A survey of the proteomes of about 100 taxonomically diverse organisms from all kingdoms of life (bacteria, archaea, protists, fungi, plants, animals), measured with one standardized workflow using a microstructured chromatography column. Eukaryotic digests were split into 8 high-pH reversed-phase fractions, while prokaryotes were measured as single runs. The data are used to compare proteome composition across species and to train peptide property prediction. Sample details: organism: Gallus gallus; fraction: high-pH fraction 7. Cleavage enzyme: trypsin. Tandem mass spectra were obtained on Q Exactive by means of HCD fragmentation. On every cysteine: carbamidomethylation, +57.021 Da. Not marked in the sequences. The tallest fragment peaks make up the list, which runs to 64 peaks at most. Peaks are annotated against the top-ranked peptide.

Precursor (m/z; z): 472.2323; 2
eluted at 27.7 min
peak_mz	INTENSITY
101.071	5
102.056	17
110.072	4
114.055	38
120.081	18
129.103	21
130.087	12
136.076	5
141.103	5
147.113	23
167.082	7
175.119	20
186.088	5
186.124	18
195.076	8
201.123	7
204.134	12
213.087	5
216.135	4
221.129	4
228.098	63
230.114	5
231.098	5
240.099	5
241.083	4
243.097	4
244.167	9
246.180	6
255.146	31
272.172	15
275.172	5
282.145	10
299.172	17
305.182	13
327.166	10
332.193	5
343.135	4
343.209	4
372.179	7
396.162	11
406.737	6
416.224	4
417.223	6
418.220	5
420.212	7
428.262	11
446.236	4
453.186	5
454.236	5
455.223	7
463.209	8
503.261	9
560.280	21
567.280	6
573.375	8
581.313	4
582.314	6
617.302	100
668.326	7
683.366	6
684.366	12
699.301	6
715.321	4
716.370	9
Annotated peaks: 147.11: y1 | 204.13: y2 | 275.17: y3 | 332.19: y4 | 446.24: y6 | 503.26: y7 | 560.28: y8 | 617.30: y9 | 716.37: y10 | 114.06: b1 | 228.10: b2 | 327.17: b3 | 129.10: y1-H2O | 130.09: y1-NH3 | 186.12: y2-H2O | 299.17: a3 | 186.09: internal-GGA
Best match: [Acetyl]-ANVGGGGGGAGK
Assignment confidence: 99%
Molecular formula: C37H62N14O15; Error: -2.0 ppm; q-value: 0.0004; Order not fixed by the main ion series: none